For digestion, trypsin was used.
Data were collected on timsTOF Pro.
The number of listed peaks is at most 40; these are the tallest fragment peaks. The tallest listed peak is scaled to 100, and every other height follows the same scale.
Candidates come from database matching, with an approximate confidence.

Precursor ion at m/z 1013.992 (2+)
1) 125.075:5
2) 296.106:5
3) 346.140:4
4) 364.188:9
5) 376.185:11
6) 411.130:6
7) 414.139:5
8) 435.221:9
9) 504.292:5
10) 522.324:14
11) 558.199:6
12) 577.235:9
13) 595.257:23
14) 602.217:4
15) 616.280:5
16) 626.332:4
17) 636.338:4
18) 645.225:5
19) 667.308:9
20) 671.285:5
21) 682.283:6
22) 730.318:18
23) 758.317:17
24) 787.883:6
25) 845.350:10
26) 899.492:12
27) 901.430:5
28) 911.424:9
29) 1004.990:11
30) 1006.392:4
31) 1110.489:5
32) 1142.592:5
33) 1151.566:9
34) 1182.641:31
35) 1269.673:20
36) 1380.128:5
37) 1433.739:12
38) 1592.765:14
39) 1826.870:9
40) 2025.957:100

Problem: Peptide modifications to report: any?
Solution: Yes. To be listed: carbamidomethylation on C5.

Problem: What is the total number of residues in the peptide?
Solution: Its length is 17 residues.

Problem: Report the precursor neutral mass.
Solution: Taking the proton mass 1.00728 off the m/z and then multiplying by 2 gives 2025.969 Da.

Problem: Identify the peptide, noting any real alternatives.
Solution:
1) SLYAC[+57.0215]YSPSVDYVYVIK | 99%

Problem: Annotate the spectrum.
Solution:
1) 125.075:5 [unassigned]
2) 296.106:5 [unassigned]
3) 346.140:4 [unassigned]
4) 364.188:9 [b3]
5) 376.185:11 [unassigned]
6) 411.130:6 [C[+57.0215]YS internal]
7) 414.139:5 [unassigned]
8) 435.221:9 [b4]
9) 504.292:5 [unassigned]
10) 522.324:14 [y4]
11) 558.199:6 [YAC[+57.0215]Y internal]
12) 577.235:9 [unassigned]
13) 595.257:23 [b5]
14) 602.217:4 [unassigned]
15) 616.280:5 [unassigned]
16) 626.332:4 [y11-H2O++]
17) 636.338:4 [unassigned]
18) 645.225:5 [unassigned]
19) 667.308:9 [unassigned]
20) 671.285:5 [unassigned]
21) 682.283:6 [unassigned]
22) 730.318:18 [a6]
23) 758.317:17 [b6]
24) 787.883:6 [y13-H2O++]
25) 845.350:10 [b7]
26) 899.492:12 [y7]
27) 901.430:5 [unassigned]
28) 911.424:9 [unassigned]
29) 1004.990:11 [parent-H2O++]
30) 1006.392:4 [unassigned]
31) 1110.489:5 [b10-H2O]
32) 1142.592:5 [unassigned]
33) 1151.566:9 [unassigned]
34) 1182.641:31 [y10]
35) 1269.673:20 [y11]
36) 1380.128:5 [unassigned]
37) 1433.739:12 [unassigned]
38) 1592.765:14 [y13]
39) 1826.870:9 [y15]
40) 2025.957:100 [unassigned]

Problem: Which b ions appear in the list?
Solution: b3, b4, b5, b6 and b7.